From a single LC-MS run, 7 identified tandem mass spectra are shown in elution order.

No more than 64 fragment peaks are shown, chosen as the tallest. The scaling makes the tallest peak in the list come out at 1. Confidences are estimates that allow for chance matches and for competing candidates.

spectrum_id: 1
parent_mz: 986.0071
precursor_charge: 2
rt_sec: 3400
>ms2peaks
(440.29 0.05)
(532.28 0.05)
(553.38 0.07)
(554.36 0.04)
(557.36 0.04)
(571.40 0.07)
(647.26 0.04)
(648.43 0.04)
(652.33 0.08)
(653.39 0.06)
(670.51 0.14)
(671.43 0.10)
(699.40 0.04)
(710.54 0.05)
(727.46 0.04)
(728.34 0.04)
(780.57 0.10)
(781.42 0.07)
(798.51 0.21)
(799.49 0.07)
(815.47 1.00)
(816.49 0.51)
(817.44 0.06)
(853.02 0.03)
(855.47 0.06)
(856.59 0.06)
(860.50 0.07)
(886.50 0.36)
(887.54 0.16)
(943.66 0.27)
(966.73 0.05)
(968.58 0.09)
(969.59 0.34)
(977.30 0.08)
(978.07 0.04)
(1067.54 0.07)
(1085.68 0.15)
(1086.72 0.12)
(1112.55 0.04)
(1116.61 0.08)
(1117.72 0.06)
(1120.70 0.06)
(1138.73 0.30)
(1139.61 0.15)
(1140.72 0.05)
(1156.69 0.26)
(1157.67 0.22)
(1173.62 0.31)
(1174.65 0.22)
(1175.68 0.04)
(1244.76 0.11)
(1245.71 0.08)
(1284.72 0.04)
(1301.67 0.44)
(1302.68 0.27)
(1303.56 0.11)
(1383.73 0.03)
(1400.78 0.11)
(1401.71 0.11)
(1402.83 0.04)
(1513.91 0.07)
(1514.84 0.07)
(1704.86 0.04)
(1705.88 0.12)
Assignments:
532.28 → y4
647.26 → y5 +D
815.47 → y7 +PA
886.50 → y8 +A
1116.61 → y10 +ET
1173.62 → y11 +G
1244.76 → y12 +A
1301.67 → y13 +G
1400.78 → y14 +V
1513.91 → y15 +L
571.40 → b6
670.51 → b7 +V
727.46 → b8 +G
798.51 → b9 +A
855.47 → b10 +G
1085.68 → b12 +ET
1156.69 → b13 +A
969.59 → y9-H2O
1284.72 → y13-NH3
1383.73 → y14-NH3
440.29 → b5-H2O
553.38 → b6-H2O
780.57 → b9-H2O
966.73 → b11-H2O
1138.73 → b13-H2O
977.30 → parent-H2O^2+
799.49 → b9 isotope
816.49 → y7 isotope
887.54 → y8 isotope
1086.72 → b12 isotope
1117.72 → y10 isotope
1139.61 → b13-H2O isotope
1157.67 → b13 isotope
1174.65 → y11 isotope
1245.71 → y12 isotope
1302.68 → y13 isotope
1401.71 → y14 isotope
1514.84 → y15 isotope
Likeliest peptide: SGSLILVGAGETAPADEDLR
Posterior probability: 99%

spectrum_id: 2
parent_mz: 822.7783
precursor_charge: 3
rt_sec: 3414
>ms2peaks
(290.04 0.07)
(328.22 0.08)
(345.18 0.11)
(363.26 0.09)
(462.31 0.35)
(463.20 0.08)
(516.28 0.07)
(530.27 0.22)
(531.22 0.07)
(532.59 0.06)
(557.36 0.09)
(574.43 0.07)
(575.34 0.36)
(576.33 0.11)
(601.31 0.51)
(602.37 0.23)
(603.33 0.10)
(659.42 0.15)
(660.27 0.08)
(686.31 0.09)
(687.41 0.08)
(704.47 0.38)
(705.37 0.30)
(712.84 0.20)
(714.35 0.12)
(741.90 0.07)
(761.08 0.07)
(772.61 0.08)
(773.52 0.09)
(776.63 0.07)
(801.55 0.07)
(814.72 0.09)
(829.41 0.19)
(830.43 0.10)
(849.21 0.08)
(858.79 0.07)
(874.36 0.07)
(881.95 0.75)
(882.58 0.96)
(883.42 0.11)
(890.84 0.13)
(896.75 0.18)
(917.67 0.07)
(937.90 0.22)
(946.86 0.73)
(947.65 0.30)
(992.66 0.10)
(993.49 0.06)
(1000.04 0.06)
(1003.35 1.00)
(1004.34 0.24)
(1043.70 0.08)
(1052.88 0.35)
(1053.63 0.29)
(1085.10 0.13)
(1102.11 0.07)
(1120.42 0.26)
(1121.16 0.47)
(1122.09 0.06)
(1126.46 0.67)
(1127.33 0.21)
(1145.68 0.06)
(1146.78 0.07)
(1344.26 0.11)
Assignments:
712.84 → y13^2+
881.95 → y16^2+ +PLE
946.86 → y17^2+ +E
1003.35 → y18^2+ +I
1052.88 → y19^2+ +V
1126.46 → y20^2+ +F
363.26 → b3 +SKF
462.31 → b4 +V
575.34 → b5 +I
704.47 → b6 +E
1043.70 → b9 +PLE
1146.78 → b21^2+
345.18 → b3-H2O
557.36 → b5-H2O
686.31 → b6-H2O
773.52 → a7
463.20 → b4 isotope
576.33 → b5 isotope
Likeliest peptide: SKFVIEPLEPGFGYTVGNSLRR
Posterior probability: 99%

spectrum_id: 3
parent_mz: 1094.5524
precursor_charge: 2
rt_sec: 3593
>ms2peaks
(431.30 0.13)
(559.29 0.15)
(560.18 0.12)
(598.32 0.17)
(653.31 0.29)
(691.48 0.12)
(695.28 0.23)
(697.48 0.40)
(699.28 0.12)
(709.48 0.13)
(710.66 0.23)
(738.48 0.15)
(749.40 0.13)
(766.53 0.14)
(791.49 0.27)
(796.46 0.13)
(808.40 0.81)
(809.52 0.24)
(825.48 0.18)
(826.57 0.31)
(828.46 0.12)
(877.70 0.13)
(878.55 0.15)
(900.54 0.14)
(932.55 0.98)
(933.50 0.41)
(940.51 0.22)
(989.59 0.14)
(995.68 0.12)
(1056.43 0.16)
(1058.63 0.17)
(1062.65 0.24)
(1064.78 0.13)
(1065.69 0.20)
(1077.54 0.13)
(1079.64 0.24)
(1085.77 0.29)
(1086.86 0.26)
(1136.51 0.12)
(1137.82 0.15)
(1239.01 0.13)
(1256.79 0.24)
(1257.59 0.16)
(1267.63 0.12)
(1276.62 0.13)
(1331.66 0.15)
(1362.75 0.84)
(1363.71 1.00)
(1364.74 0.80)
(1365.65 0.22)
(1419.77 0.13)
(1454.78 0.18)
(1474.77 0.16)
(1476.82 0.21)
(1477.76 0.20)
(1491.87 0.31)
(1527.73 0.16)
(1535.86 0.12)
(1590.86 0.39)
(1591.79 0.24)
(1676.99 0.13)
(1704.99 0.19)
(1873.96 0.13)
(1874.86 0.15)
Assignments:
598.32 → y4
697.48 → y5 +V
826.57 → y6 +E
940.51 → y7 +N
709.48 → b6
1362.75 → b11
1491.87 → b12 +E
1590.86 → b13 +V
1079.64 → y8-NH3
691.48 → b6-H2O
1474.77 → b12-NH3
1085.77 → parent-H2O^2+
1591.79 → b13 isotope
Likeliest peptide: YLFLTAMHDRNEVLYFR
Posterior probability: 90%

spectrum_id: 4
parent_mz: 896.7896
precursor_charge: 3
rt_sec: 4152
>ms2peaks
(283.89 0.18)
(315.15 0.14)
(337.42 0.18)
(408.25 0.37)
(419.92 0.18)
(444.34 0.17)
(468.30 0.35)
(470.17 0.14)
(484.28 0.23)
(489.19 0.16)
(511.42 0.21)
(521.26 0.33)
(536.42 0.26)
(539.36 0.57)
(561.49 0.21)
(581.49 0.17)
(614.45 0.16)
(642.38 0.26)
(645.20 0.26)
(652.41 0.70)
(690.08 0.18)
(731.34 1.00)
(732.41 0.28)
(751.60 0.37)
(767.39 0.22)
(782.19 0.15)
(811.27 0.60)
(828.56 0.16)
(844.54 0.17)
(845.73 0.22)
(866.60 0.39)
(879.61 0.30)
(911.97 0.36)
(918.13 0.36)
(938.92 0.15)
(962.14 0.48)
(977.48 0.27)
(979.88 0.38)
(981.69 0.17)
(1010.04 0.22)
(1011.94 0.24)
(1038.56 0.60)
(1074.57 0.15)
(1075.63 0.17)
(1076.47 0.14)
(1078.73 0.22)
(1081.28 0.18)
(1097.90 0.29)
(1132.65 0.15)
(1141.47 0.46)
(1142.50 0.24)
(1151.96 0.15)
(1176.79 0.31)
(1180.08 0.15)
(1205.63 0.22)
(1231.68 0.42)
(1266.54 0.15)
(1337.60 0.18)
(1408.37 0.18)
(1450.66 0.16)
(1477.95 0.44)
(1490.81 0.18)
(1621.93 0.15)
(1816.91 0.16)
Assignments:
731.34 → y7
844.54 → y8 +I
981.69 → y9 +H
1038.56 → y10 +G
1337.60 → y13 +ADL
484.28 → y14^3+ +I
811.27 → y16^2+ +GL
911.97 → y18^2+ +SD
1075.63 → y21^2+ +IDV
1141.47 → y22^2+ +M
1176.79 → y23^2+ +A
408.25 → b5
539.36 → b6 +M
652.41 → b7 +I
767.39 → b8 +D
866.60 → b9 +V
979.88 → b20^2+
1180.08 → b24^2+
642.38 → y6-H2O
1010.04 → y20-H2O^2+
521.26 → b6-H2O
845.73 → b18-H2O^2+
732.41 → y7 isotope
Likeliest peptide: AGAHAMIDVSDGLIADLGHIAQNSGVR
Posterior probability: 99%

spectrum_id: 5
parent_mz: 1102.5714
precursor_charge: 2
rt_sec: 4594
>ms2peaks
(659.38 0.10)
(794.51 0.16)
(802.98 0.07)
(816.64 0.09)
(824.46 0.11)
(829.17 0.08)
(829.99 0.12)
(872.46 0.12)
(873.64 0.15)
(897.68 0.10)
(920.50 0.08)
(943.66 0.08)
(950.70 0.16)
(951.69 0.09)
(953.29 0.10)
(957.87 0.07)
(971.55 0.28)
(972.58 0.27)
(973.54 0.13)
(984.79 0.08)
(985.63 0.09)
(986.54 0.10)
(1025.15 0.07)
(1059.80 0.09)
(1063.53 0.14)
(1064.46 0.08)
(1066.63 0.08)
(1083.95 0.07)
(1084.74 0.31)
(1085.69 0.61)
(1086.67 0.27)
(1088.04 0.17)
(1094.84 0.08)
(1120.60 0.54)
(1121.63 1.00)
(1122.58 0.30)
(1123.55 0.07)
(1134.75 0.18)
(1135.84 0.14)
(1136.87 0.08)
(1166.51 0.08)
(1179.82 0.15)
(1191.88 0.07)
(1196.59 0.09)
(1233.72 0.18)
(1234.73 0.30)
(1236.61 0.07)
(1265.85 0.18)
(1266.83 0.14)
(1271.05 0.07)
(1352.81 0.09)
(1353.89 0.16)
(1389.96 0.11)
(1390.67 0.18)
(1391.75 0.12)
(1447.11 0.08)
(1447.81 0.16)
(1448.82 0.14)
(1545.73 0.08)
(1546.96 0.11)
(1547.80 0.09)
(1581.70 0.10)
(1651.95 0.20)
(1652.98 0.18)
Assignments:
794.51 → y6
1120.60 → y9 +PTQ
1233.72 → y10 +I
659.38 → b6
872.46 → b9 +VGG
971.55 → b10 +V
1084.74 → b11 +I
1066.63 → b11-H2O
943.66 → a10
Likeliest peptide: SDIMIVVGGVIPTQDFDELR
Posterior probability: 90%

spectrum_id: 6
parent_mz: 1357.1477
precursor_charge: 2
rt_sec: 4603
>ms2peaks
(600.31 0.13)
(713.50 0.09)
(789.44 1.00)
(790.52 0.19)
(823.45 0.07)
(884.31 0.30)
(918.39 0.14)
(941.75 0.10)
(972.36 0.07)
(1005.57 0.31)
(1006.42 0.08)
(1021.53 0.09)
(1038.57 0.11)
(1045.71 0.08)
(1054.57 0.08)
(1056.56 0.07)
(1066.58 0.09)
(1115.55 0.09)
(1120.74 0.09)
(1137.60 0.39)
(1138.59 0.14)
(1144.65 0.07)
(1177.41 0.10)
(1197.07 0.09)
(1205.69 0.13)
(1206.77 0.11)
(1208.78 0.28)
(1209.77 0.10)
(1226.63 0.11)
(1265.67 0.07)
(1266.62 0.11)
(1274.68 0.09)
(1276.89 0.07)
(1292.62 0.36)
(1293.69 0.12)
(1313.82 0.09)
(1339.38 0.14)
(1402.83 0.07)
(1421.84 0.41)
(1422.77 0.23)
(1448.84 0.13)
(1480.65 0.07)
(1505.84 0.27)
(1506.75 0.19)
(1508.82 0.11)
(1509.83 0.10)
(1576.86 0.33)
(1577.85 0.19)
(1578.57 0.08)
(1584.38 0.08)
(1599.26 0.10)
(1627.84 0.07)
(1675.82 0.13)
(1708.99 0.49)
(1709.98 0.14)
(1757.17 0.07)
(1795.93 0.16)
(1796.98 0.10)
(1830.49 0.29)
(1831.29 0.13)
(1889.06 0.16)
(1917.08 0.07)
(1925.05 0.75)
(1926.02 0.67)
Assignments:
789.44 → y7
918.39 → y8 +E
1005.57 → y9 +S
1205.69 → y11 +SL
1292.62 → y12 +S
1448.84 → y14 +GV
1505.84 → y15 +G
1576.86 → y16 +A
1675.82 → y17 +V
1889.06 → y19 +NV
600.31 → b5
1038.57 → b9
1137.60 → b10 +V
1208.78 → b11 +A
1265.67 → b12 +G
1421.84 → b14 +GV
1508.82 → b15 +S
1708.99 → b17 +SL
1795.93 → b18 +S
1925.05 → b19 +E
1274.68 → y12-H2O
1021.53 → b9-NH3
1120.74 → b10-NH3
790.52 → y7 isotope
1006.42 → y9 isotope
1138.59 → b10 isotope
1206.77 → y11 isotope
1209.77 → b11 isotope
1293.69 → y12 isotope
1422.77 → b14 isotope
1506.75 → y15 isotope
1509.83 → b15 isotope
1709.98 → b17 isotope
1796.98 → b18 isotope
1926.02 → b19 isotope
Likeliest peptide: LGQWDPQNVVAGGVSSLSEPWSGSQQ
Posterior probability: 90%

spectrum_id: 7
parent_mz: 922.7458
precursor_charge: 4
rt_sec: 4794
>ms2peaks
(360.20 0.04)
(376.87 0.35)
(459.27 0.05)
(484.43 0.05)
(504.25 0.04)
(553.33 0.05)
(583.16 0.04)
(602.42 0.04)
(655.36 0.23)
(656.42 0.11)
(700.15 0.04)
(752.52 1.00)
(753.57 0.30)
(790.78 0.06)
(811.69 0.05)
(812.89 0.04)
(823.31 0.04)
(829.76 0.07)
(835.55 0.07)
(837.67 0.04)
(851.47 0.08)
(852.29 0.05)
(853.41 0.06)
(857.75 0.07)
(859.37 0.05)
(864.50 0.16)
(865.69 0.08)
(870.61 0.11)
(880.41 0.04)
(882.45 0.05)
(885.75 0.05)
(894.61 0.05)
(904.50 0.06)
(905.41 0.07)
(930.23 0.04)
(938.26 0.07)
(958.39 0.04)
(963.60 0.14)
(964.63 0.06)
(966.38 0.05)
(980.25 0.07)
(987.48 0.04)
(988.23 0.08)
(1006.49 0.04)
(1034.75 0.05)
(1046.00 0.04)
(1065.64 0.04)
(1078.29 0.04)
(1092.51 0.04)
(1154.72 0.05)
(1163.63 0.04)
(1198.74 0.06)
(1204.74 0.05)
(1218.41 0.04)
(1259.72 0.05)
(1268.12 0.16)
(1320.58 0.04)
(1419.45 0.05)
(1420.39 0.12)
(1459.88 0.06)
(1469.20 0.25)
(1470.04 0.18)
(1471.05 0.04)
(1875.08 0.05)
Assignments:
360.20 → y3 +QGR
459.27 → y4 +V
655.36 → y6 +PV
752.52 → y7 +P
376.87 → y7^2+
851.47 → y8 +V
966.38 → y9 +D
1154.72 → y11 +ST
484.43 → b5
870.61 → b8 +SLW
1875.08 → b16
938.26 → b16^2+
987.48 → b17^2+ +V
1218.41 → b21^2+
1268.12 → b22^2+ +V
1419.45 → b25^2+ +STD
1469.20 → b26^2+ +V
553.33 → b6-H2O
1459.88 → b26-H2O^2+
656.42 → y6 isotope
753.57 → y7 isotope
852.29 → y8 isotope
Likeliest peptide: VLTGISLWWFDQLSDIVPNHLVSTDVPPVVQGR
Posterior probability: 90%

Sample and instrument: Organism of origin: Cutibacterium granulosum DSM 20700. The protein sample was treated with trypsin for digestion. Spectra from Orbitrap Fusion Lumos, fragmentation method CID. MS2 resolution: low (0.5 m/z tolerance).